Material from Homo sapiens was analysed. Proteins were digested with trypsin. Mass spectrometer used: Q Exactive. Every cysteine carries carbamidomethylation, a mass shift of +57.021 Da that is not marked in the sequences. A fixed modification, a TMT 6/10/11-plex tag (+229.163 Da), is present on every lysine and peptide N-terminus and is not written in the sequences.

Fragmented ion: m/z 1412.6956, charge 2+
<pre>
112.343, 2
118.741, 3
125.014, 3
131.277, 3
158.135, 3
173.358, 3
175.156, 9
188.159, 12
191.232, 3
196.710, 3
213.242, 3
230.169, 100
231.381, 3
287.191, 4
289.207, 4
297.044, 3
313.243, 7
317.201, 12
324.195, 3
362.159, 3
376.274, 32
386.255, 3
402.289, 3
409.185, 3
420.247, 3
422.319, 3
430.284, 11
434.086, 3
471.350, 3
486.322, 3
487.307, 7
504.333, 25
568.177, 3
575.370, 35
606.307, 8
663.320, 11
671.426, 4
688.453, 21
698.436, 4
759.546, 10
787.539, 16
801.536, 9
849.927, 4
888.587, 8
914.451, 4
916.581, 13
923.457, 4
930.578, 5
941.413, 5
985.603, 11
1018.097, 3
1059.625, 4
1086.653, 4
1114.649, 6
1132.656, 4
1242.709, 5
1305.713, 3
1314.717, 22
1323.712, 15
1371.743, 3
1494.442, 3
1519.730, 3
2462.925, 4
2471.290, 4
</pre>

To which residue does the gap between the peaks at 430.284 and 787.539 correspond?
A difference of 357.255 is observed; it matches lysine (K) with a TMT 6/10/11-plex tag, residue mass 357.258.

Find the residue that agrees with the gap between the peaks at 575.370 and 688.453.
The match is leucine or isoleucine (L/I): gap 113.083, residue mass 113.084.

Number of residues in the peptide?
17 residues.

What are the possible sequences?
SLKES[Phospho]EQES[Phospho]EEEILAQK 0.99

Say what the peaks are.
y1 +K (376.27), y2 +Q (504.33), y3 +A (575.37), y4 +L (688.45), y5 +I (801.54), y6 +E (930.58), y7 +E (1059.63), b1 +S (317.20), b2 +L (430.28), b3 +K (787.54), b4 +E (916.58), y2-H2O (486.32), y2-NH3 (487.31), y4-NH3 (671.43), b5-H3PO4 (985.60), b6-H3PO4 (1114.65), b7-H3PO4 (1242.71), b8-H3PO4 (1371.74), a1 (289.21), a2 (402.29), a3 (759.55), a4 (888.59), ES[Phospho] internal (297.04), LK internal (471.35), tag ion (230.17)

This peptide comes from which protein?
HIRA-interacting protein 3 (HIRIP3, Q9BW71), residues 219 to 235.